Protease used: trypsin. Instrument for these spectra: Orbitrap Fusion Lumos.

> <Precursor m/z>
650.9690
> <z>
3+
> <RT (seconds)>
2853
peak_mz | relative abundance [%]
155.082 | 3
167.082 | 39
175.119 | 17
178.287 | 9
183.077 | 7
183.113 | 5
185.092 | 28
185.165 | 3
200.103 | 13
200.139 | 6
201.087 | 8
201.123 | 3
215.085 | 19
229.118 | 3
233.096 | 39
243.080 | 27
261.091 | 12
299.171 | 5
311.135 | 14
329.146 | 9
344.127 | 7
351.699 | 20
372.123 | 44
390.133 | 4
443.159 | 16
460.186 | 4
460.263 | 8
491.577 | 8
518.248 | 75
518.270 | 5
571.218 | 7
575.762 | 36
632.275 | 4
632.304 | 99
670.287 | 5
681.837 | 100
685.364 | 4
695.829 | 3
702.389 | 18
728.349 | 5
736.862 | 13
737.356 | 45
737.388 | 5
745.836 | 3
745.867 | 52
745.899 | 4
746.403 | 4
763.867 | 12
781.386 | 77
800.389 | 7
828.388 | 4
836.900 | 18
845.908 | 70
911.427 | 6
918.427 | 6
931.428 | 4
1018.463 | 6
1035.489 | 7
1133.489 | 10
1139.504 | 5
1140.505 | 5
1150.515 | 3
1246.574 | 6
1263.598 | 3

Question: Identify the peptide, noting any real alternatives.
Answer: EMEAQVLDSMDLERER [99%]

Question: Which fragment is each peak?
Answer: 175.119 y1+ +R, 460.263 y3+ +RE, 702.389 y5+ +LE, 351.699 y5++, 1035.489 y8+ +SMD, 518.248 y8++, 1150.515 y9+ +D, 575.762 y9++, 1263.598 y10+ +L, 632.304 y10++, 681.837 y11++ +V, 745.867 y12++ +Q, 781.386 y13++ +A, 845.908 y14++ +E, 911.427 y15++ +M, 261.091 b2+ +EM, 390.133 b3+ +E, 685.364 y5-NH3+, 800.389 y6-NH3+, 931.428 y7-NH3+, 1018.463 y8-NH3+, 1133.489 y9-NH3+, 1246.574 y10-NH3+, 736.862 y12-H2O++, 737.356 y12-NH3++, 836.900 y14-H2O++, 243.080 b2-H2O+, 372.123 b3-H2O+, 443.159 b4-H2O+, 571.218 b5-H2O+, 670.287 b6-H2O+, 233.096 a2+, 183.077 int(EA-H2O), 200.103 int(AQ), 201.087 int(EA), 201.123 int(LD-CO), 229.118 int(LD), 299.171 int(AQV), 311.135 int(EAQ-H2O), 329.146 int(EAQ), 460.186 int(MEAQ)

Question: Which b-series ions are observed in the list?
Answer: b2 and b3.

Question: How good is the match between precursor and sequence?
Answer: That is an error of +1.5 ppm, since the calculated m/z is 650.9680.

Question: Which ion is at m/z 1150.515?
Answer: m/z: 1150.515 | Ion: y9+ | Description: the last 9 residues (DSMDLERER), charge 1+